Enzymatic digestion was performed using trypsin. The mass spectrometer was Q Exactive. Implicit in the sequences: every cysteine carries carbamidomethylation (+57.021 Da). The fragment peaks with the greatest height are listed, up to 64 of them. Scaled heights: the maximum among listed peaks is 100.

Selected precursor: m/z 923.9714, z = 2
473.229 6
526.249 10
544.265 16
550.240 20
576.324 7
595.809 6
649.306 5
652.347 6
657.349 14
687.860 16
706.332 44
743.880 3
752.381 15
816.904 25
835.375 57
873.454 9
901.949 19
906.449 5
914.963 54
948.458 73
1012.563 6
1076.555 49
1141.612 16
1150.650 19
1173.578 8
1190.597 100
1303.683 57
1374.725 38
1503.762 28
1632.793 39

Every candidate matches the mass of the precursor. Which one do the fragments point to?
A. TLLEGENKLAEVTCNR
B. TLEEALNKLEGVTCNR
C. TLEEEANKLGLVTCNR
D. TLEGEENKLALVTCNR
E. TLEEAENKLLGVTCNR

(B)
Matches (b and y ions) = 5 for A, 22 for B, 10 for C, 7 for D and 15 for E.

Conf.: 0.99
Annotated peaks: 473.23: b4; 526.25: b5-18; 544.27: b5; 550.24: y4; 595.81: y10^2; 649.31: y5; 652.35: y11^2; 657.35: b6; 687.86: y12^2; 706.33: y6; 743.88: y13-17^2; 752.38: y13^2; 816.90: y14^2; 835.38: y7; 873.45: y15^2; 914.96: prec-18^2; 948.46: y8; 1012.56: b9; 1076.56: y9; 1141.61: b10; 1173.58: y10-17; 1190.60: y10; 1303.68: y11; 1374.73: y12; 1503.76: y13; 1632.79: y14